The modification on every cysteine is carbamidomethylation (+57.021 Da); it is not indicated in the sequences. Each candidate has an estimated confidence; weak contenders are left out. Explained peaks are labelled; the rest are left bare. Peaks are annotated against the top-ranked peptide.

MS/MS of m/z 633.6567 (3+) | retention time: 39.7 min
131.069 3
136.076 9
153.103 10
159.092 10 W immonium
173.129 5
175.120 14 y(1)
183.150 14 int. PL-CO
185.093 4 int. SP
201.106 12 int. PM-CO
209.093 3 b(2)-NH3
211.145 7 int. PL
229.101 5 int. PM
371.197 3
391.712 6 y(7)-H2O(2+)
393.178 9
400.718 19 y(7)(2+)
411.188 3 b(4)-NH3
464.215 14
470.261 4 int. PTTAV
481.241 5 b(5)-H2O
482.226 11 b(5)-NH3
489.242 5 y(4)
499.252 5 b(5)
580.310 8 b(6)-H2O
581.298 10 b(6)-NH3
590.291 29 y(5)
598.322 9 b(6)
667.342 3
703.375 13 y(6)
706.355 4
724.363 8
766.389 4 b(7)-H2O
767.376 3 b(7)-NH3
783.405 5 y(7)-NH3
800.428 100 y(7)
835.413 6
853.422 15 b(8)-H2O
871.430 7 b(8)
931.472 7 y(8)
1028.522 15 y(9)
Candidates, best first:
- QPTTAVWSPMPLTNAER (near certain)
PTMs: none; Chemical formula: C83H131N23O26S; Intensity explained: 83%; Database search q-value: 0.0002; Protein match: Vitellogenin A (VgA, A0A1L5LBJ0); Protein positions: 546-562

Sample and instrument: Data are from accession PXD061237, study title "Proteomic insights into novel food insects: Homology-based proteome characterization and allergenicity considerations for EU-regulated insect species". The sample: material: dried whole insect powder. Proteins were proteolysed with trypsin. The measurements were made on Q Exactive HF.